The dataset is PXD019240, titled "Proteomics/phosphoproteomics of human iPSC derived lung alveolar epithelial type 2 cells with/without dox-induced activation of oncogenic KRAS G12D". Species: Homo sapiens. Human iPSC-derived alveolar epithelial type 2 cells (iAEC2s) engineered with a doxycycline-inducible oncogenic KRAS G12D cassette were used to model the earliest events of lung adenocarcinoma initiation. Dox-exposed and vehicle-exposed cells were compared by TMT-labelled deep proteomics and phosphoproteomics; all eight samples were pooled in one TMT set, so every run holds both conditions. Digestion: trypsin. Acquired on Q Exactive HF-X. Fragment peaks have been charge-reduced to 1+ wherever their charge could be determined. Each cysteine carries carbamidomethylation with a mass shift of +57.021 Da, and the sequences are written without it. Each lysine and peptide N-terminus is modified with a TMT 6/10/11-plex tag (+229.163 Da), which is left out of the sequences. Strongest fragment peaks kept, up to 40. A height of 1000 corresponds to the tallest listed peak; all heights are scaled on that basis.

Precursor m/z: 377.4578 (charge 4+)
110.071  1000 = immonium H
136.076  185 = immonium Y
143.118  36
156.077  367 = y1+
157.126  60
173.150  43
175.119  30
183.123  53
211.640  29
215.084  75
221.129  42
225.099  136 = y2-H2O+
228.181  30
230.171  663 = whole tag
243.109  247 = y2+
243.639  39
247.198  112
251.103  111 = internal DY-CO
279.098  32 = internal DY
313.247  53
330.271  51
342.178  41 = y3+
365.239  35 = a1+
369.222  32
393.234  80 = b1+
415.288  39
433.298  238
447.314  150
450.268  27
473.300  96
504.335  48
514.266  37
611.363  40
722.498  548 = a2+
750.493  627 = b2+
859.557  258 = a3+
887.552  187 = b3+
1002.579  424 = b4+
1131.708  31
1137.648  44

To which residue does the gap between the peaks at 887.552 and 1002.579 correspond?
Taking the difference yields 115.027, in agreement with aspartate (D), residue mass 115.027.

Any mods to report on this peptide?
No, nothing to report.

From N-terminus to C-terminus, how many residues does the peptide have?
The peptide has 8 residues.

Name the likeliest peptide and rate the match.
YKHDYVSH
ID confidence: very strong
Other contenders: none found

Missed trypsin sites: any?
1 missed: after K2.

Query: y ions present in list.
y1, y2 and y3.

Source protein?
TP53-binding protein 1 (TP53BP1, Q12888), residues 1965 to 1972.

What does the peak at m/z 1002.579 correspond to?
The m/z 1002.579 peak is b4+, meaning the first 4 residues (YKHD), charge 1+.